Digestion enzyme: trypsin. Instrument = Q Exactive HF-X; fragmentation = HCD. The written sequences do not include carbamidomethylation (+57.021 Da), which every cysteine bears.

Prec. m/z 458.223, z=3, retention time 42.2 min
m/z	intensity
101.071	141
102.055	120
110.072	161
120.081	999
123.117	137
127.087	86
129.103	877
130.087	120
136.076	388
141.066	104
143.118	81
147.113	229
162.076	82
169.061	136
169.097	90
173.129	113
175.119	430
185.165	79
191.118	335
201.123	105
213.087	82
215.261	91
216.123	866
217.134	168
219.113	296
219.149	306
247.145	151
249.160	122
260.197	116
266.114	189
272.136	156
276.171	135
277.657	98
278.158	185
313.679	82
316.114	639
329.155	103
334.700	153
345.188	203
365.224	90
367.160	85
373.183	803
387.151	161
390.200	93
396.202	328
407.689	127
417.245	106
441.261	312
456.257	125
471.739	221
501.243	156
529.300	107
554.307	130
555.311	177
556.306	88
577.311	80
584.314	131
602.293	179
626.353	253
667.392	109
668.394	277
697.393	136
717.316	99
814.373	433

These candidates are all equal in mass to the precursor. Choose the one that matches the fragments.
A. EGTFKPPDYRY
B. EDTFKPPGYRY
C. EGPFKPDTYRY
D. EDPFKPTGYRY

Result: C, EGPFKPDTYRY. The b and y ion matches total 1 for A, 1 for B, 6 for C and 1 for D.

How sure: 99%
Peaks accounted for: 120.081 [imm F]; 814.373 [y6]; 136.076 [imm Y]; 396.202 [y9 3+]; 471.739 [y7 2+]; 266.114 [b3-H2O]; 602.293 [y4]; 501.243 [y3]; 169.061 [b2-H2O]; 407.689 [y6 2+]; 102.055 [a1]; 717.316 [y5]